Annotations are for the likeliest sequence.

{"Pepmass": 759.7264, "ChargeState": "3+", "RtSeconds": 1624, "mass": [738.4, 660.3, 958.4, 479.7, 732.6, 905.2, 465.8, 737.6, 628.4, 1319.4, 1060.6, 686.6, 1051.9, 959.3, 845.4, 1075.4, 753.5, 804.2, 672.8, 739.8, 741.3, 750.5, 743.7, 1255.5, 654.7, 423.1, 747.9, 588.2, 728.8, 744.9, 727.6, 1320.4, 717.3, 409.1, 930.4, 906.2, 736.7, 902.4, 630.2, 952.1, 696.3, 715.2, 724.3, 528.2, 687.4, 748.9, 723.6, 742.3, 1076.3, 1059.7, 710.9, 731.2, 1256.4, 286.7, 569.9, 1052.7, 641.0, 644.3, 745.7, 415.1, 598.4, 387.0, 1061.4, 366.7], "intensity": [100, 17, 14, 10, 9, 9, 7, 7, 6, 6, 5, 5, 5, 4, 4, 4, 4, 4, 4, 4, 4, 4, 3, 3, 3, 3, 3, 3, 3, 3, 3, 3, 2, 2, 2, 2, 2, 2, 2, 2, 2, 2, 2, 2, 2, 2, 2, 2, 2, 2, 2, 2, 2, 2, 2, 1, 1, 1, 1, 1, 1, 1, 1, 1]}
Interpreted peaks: [(588.2, "y_5"), (717.3, "y_6"), (804.2, "y_7"), (905.2, "y_8"), (1075.4, "y_10"), (1319.4, "y_12"), (660.3, "y_12++"), (423.1, "b_5++"), (958.4, "b_6"), (479.7, "b_6++"), (1051.9, "b_17++"), (930.4, "a_6"), (906.2, "y_8 iso1"), (959.3, "b_6 iso1"), (1076.3, "y_10 iso1"), (1320.4, "y_12 iso1")]
What it could be:
* [+229.1629]-ARDC[+57.0215]LIPM[+15.9949]GITSENVAER, 99%
Calculated mass: 2276.1456 Da
Precursor error: +5.2 ppm
Intensity explained: 28%
Backbone bonds with an ion: 8 of 17
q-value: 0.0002
Source protein: 3-ketoacyl-CoA thiolase, peroxisomal (ACAA1, P09110)
Location: 174-191
Species: Homo sapiens
Residues whose order the peaks leave open: A1-L5, P7-M8, G9-I10, N14-E17

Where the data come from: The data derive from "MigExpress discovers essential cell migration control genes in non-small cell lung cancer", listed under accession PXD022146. Derived from Homo sapiens. Sample details: material: cultured cells (cell lysate); medium: RPMI with 10% FBS. Proteolysis: trypsin. The instrument in this experiment was Orbitrap Fusion Lumos; ions were fragmented by CID. Low-resolution MS/MS; allow 0.5 m/z on fragment masses.